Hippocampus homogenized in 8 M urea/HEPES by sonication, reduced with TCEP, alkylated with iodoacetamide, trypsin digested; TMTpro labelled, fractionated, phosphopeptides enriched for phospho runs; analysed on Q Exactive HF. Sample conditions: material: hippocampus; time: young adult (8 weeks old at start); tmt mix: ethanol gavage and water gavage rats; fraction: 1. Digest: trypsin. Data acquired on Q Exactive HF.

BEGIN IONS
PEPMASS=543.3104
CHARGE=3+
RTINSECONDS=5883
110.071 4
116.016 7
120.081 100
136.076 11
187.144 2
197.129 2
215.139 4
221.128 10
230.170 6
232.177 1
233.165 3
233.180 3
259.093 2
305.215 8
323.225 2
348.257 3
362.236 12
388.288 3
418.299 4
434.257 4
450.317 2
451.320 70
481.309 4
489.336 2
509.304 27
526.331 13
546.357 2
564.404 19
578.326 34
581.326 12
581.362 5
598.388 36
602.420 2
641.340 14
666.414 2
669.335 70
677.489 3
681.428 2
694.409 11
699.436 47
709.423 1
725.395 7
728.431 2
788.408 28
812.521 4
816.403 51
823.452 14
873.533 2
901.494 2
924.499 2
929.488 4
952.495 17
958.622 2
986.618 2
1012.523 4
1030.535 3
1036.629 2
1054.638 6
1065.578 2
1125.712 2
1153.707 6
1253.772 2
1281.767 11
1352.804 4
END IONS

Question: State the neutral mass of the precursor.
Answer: (m/z − 1.00728) × 3 = 1626.909 Da.

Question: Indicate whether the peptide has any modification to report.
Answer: Yes. Modification(s): a TMTpro tag on the N-terminus, carbamidomethylation on C3 and a TMTpro tag on K8.

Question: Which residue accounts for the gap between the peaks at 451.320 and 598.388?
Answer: For a gap of 147.068, the match is phenylalanine (F), with residue mass 147.068.

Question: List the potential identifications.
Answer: [+304.2071]-GFC[+57.0215]FITFK[+304.2071]
Posterior probability: 0.99

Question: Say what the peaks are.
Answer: 120.081 immonium F; 451.320 y1; 669.335 b3; 816.403 b4; 699.436 y3; 598.388 y2; 788.408 a4; 509.304 b2; 641.340 a3; 362.236 b1; 305.215 whole tag; 581.362 y2-NH3; 481.309 a2; 215.139 internal IT; 929.488 b5; 812.521 y4; 1012.523 b6-H2O; 1030.535 b6; 901.494 a5; 197.129 internal IT-H2O; 187.144 internal IT-CO; 681.428 y3-H2O
Looks chimeric with: [+304.2071]-EFLEEIIK[+304.2071] [z=3] - 564.404 y2; 581.326 b2; 677.489 y3; 694.409 b3; 823.452 b4; 952.495 b5; 1065.578 b6